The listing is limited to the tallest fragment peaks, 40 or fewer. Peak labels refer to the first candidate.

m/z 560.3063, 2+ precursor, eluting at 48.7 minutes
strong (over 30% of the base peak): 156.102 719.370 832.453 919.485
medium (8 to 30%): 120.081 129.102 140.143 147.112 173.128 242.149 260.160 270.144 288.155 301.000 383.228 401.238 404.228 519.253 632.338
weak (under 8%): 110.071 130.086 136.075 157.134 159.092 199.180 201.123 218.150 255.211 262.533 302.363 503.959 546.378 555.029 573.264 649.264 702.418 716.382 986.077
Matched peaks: 147.11 is y1, 218.15 is y2, 404.23 is y3, 519.25 is y4, 632.34 is y5, 719.37 is y6, 832.45 is y7, 919.49 is y8, 288.16 is b2, 401.24 is b3, 716.38 is b6, 129.10 is y1-18, 130.09 is y1-17, 201.12 is y2-17, 270.14 is b2-18, 383.23 is b3-18, 173.13 is a1, 260.16 is a2, 159.09 is immonium W
Candidate: K(+72.02)SISLDWAK (probable, 90%)
Mass error: +0.8 ppm | Cleavages seen: 8 of 8

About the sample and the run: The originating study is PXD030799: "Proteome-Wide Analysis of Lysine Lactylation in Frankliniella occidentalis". Sample: Frankliniella sp. BIOUG14947-G11. Survey of lysine lactylation across the proteome of the western flower thrips, a vector of plant viruses. Whole thrips proteins were digested and lactylated peptides were enriched with an anti-lactyllysine antibody; there are no experimental groups. Conditions of this sample: material: whole insect; extract: anti-lactyllysine immunoaffinity enrichment. The digest was prepared with trypsin. Instrument: Q Exactive HF; fragmentation: HCD.